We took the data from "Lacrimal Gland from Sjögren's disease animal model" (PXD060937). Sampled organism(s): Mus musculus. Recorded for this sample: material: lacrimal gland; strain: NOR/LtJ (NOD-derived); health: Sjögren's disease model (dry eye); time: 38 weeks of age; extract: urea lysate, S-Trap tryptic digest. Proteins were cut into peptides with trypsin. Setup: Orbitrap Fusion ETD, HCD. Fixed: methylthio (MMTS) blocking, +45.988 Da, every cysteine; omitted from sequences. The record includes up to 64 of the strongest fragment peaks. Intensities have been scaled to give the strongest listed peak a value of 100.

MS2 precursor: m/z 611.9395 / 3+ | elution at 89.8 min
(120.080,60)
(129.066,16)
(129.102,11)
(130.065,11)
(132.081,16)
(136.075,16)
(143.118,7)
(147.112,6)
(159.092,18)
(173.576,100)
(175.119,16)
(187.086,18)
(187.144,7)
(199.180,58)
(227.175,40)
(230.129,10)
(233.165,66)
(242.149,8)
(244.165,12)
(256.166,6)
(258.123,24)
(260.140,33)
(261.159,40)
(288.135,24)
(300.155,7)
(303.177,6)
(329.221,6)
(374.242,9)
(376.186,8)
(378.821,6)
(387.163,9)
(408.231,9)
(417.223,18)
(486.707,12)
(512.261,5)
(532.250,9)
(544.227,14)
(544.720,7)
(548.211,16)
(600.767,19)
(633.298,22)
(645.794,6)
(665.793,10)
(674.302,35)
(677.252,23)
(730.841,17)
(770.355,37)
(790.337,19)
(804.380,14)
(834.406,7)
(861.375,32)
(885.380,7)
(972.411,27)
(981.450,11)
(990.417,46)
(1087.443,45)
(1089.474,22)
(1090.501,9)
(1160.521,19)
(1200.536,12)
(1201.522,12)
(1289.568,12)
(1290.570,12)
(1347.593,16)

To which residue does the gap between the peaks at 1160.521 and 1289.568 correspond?
Between the peaks lies a gap of 129.047, matching glutamate (E), for which the residue mass is 129.043.

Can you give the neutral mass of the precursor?
1832.797 Da, where the mass equals 3 times (m/z − 1.00728).

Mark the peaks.
159.092 W immonium
175.119 y1
260.140 a2
288.135 b2
300.155 int(EAV)
387.163 y6-NH3++
486.707 y8-H2O++
548.211 y4
674.302 b5
677.252 y5
790.337 y6
861.375 y7
972.411 y8-H2O
990.417 y8
1089.474 y9
1160.521 y10
1289.568 y11
1290.570 y11 iso1

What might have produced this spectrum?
{"TWAWEAVEALESHCR": "confident, 99%"}
Further peaks fit a co-eluting peptide: ILFIFIDSDHTDNQR/3 at m/z 611.97, with b2 227.175, y2 303.177, b3 374.242, y3 417.223, y4 532.250, y5 633.298, y6 770.355, y7 885.380, y9 1087.443, y10 1200.536, y11 1347.593